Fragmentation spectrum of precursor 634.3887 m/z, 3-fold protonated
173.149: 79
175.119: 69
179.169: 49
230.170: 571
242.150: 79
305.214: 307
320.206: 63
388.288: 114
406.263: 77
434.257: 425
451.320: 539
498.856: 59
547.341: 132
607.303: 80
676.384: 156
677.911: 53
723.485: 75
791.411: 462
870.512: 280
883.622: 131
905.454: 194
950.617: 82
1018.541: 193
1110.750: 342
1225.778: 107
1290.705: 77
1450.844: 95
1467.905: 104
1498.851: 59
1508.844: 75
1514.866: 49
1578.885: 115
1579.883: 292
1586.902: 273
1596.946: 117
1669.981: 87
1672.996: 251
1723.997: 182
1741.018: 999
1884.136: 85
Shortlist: {"[TMTpro]-ELEDNLK[TMTpro]K[TMTpro]": 0.99}
Monoisotopic mass: 1900.1451 Da
Error: -0.4 ppm
Matched intensity: 45%
Bond coverage: 7 of 7
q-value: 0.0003
Protein's organism: Mus musculus
Observed mass: 1900.144 Da
Stretches of unproven order: none
Marked peaks: y1 +K[TMTpro] 451.320 | y2 +K[TMTpro] 883.622 | y3^2 +L 498.856 | y4 +N 1110.750 | y5 +D 1225.778 | y6^2 +E 677.911 | y7 +L 1467.905 | b1 +[TMTpro]-E 434.257 | b2 +L 547.341 | b3 +E 676.384 | b4 +D 791.411 | b5 +N 905.454 | b6 +L 1018.541 | b7 +K[TMTpro] 1450.844 | a1 406.263 | tag ion 305.214

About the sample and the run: Source organism: Mus musculus. The protease used was trypsin. Instrument: Orbitrap Fusion Lumos.